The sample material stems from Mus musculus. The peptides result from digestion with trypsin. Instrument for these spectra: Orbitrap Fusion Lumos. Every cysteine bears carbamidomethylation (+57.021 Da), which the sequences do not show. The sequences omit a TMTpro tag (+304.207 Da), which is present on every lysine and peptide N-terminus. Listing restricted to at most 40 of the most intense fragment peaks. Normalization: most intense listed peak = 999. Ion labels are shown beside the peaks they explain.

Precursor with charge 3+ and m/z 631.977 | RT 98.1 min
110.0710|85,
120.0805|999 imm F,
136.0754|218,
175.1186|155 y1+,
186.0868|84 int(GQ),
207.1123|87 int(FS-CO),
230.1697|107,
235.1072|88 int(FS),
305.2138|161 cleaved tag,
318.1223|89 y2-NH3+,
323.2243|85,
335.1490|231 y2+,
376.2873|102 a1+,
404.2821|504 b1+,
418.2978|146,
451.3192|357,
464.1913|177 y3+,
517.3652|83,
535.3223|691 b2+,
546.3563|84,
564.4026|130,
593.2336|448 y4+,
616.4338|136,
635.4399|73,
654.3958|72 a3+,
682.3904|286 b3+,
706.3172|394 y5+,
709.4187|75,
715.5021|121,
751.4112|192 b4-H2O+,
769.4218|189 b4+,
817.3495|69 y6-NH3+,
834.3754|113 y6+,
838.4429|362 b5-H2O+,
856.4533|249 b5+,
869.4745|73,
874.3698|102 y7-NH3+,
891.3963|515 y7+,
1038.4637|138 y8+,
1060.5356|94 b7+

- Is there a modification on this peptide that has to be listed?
  No reportable modification.

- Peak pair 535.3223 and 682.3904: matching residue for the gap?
  It works out to 147.0681, which fits phenylalanine (F) (residue mass 147.0684).

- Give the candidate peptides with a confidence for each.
  1. VMFSSFGQIEECR 0.99

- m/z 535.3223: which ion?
  m/z 535.3223 is identified as b2+, representing the first 2 residues (VM), charge 1+.

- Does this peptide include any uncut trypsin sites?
  None were missed.